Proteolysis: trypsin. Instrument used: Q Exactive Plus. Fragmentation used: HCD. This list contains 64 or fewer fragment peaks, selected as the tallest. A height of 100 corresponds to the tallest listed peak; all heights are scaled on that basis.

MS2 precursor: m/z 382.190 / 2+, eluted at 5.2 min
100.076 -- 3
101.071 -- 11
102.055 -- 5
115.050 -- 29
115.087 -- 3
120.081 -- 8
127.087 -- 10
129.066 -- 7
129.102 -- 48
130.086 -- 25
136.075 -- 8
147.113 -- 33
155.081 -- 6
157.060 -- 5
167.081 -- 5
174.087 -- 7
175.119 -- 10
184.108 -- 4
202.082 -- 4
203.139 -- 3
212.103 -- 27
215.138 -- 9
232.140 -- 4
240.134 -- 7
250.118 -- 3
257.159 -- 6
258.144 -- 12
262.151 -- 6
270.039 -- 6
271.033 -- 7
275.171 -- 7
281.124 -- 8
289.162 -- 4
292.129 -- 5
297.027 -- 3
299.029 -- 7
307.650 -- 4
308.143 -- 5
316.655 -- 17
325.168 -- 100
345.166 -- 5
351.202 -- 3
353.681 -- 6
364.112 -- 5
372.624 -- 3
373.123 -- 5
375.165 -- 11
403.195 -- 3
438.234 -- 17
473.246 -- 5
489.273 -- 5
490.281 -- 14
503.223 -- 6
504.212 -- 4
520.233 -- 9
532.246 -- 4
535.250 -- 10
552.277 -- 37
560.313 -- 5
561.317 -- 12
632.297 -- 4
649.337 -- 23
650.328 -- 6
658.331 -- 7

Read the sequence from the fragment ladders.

Given a precursor m/z of 382.190 and a charge of 2+, the neutral mass equals 762.365 Da.

For the y series, read from the C-terminus and start from water plus a proton (19.018):
y1 147.113: +128.095 = K
y2 275.171: +128.058 = Q
y3 438.234: +163.063 = Y
y4 552.277: +114.043 = N
Last y ion to MH+: 211.10 = a gap that may be N + P (this step gives no order)

b series | from N-terminus | start H+ (1.007):
b? 115.050: +114.043 = maybe N, or G + G
b? 212.103: +97.053 = P

Partial sequence: [114.043]PNYQK.

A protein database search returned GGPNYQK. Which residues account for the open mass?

114.043 = GG (calculated 114.043)
Calculated mass 762.366 Da; observed 762.365 Da.

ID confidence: 99%
Fragment matches:
325.168,y5++
129.102,y1-H2O
552.277,y4
147.113,y1
115.050,b2
212.103,b3
130.086,y1-NH3
438.234,y3
316.655,y5-NH3++
258.144,y2-NH3
375.165,int PNY
101.071,Q immonium
535.250,y4-NH3
127.087,int GP-CO
136.075,Y immonium
275.171,y2
353.681,y6++
503.223,int PNYQ
155.081,int GP
257.159,y2-H2O
292.129,int YQ
345.166,y6-NH3++
184.108,a3
632.297,y5-NH3